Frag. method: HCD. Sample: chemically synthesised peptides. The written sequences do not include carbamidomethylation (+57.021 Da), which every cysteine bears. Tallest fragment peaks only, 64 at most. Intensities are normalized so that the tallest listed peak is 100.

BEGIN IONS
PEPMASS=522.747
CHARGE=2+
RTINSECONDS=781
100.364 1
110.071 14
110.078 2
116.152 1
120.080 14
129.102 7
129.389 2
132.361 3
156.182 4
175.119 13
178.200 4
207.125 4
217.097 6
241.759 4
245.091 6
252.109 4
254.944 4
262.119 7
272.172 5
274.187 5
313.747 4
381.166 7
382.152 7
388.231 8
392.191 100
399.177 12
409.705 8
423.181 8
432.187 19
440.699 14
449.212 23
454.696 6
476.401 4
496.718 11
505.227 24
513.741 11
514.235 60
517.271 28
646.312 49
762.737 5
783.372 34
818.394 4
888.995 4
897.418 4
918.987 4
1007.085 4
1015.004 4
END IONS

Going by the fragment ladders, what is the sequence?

The precursor appears at m/z 522.747 with charge 2+; its neutral mass is 1043.479 Da.

The y-ion series, read from the C-terminus, with a start of 19.018 (water plus a proton):
y1 175.119: +156.101 = R
y2 274.187: +99.068 = V
y3 388.231: +114.044 = N
y4 517.271: +129.040 = E
y5 646.312: +129.041 = E
y6 783.372: +137.060 = H
y7 897.418: +114.046 = N
End of the y ladder to MH+: 147.07 = F

Reading from the N-terminal end, the b series starts at a proton (1.007):
b2 262.119: +261.112 = a gap that could be F + N
b3 399.177: +137.058 = H

FNHEENVR matches; calculated mass 1043.478 Da.

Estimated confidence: high
Identified fragments:
m/z 110.071: immonium H
m/z 120.080: immonium F
m/z 175.119: y1
m/z 245.091: b2-NH3
m/z 252.109: internal-NH
m/z 262.119: b2
m/z 274.187: y2
m/z 381.166: b3-H2O
m/z 382.152: b3-NH3
m/z 388.231: y3
m/z 392.191: y6++
m/z 399.177: b3
m/z 440.699: y7-NH3++
m/z 449.212: y7++
m/z 513.741: precursor-H2O++
m/z 514.235: precursor-NH3++
m/z 517.271: y4
m/z 646.312: y5
m/z 783.372: y6
m/z 897.418: y7